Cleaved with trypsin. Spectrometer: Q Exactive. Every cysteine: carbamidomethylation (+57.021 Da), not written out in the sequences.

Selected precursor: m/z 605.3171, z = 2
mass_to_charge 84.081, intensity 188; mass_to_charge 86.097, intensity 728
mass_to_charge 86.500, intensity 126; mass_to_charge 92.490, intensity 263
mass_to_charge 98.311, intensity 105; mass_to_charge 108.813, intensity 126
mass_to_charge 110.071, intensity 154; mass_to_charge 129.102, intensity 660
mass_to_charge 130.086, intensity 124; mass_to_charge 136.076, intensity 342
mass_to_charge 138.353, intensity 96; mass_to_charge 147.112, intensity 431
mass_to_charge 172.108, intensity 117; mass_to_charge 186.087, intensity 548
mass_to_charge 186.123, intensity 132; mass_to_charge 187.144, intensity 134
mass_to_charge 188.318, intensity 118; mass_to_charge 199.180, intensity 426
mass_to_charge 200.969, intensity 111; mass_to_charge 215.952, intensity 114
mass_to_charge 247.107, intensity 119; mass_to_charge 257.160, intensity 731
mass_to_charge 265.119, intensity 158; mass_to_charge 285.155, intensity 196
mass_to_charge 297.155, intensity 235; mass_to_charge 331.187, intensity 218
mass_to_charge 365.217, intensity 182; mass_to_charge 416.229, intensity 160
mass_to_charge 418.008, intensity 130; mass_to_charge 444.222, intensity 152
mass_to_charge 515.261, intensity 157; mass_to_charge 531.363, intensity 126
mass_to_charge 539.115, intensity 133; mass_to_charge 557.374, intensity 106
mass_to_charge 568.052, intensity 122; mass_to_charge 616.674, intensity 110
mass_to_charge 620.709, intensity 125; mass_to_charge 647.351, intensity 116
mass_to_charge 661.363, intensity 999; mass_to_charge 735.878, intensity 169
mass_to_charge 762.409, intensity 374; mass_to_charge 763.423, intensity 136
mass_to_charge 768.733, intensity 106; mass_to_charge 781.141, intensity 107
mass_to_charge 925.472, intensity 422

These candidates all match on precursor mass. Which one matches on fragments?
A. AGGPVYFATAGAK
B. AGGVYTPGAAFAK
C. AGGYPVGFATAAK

Chosen: B (AGGVYTPGAAFAK).

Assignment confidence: 0.99
Assignments:
* 84.081 = Imm-K-17
* 129.102 = y1-18
* 130.086 = y1-17
* 136.076 = Imm-Y
* 147.112 = y1
* 186.087 = b3
* 257.160 = a4
* 285.155 = b4
* 297.155 = internal PGAA
* 331.187 = y7^2+
* 365.217 = y3
* 444.222 = internal PGAAF
* 515.261 = internal PGAAFA
* 661.363 = y7
* 762.409 = y8
* 925.472 = y9